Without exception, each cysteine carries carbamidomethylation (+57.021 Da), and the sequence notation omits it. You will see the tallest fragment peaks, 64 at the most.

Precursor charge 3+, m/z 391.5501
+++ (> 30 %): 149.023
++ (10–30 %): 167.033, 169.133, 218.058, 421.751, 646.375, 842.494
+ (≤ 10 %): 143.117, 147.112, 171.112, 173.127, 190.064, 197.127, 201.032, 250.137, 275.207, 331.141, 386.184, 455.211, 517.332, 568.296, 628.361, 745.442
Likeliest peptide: LGCPVEEIKK, 99%
Modifications: only the fixed ones | Theoretical neutral mass: 1171.6271 Da | Intensity explained: 43% | Cleavages seen: 7 of 9 | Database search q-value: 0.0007 | Precursor neutral mass: 1171.628 Da | Order not shown by the fragments: L1-G2, E7-I8
Matched peaks: 147.112 y1+ | 275.207 y2+ | 517.332 y4+ | 646.375 y5+ | 745.442 y6+ | 842.494 y7+ | 421.751 y7++ | 171.112 b2+ | 331.141 b3+ | 628.361 y5-H2O+ | 143.117 a2+ | 455.211 int PVEE | 568.296 int PVEEI

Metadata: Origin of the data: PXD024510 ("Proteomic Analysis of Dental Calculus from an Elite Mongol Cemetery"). Shotgun palaeoproteomics of ancient human dental calculus from Mongol-era elite individuals in permafrost burials was used to detect dietary proteins, especially milk proteins from yak, horse, cattle and sheep/goat. Calculus from 11 adult individuals was analysed, one run per individual, with no experimental groups. Sample details: organism: Homo sapiens; material: dental calculus (archaeological); extract: SP3 protein extraction, trypsin digest. Enzymatic digestion was performed using trypsin.